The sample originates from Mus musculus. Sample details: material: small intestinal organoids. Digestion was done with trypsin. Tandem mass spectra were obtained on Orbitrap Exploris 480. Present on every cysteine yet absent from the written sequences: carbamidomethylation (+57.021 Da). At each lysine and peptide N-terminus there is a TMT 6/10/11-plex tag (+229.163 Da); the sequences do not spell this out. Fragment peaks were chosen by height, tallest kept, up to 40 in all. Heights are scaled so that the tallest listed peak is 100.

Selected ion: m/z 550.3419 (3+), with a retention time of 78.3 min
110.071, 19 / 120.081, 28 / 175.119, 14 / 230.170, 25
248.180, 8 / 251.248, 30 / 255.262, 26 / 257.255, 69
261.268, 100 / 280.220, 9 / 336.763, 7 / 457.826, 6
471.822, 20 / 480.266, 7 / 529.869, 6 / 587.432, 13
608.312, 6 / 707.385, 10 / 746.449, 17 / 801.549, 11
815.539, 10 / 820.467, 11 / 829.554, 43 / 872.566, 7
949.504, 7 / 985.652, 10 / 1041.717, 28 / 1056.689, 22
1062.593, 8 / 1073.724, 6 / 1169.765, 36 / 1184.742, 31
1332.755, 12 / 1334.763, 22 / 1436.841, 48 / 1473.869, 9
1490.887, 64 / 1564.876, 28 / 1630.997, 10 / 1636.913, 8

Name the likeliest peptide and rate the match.
KIEIVQFASR
Certainty: confident, 99%

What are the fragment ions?
ion	m/z
imm F	120.081
y1	175.119
intact tag	230.170
b4++	471.822
b1	587.432
y5	608.312
y6	707.385
y7	820.467
b3	829.554
y8	949.504
b5	1041.717
y9	1062.593
b6	1169.765

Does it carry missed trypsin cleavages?
Missed after K1; count 1.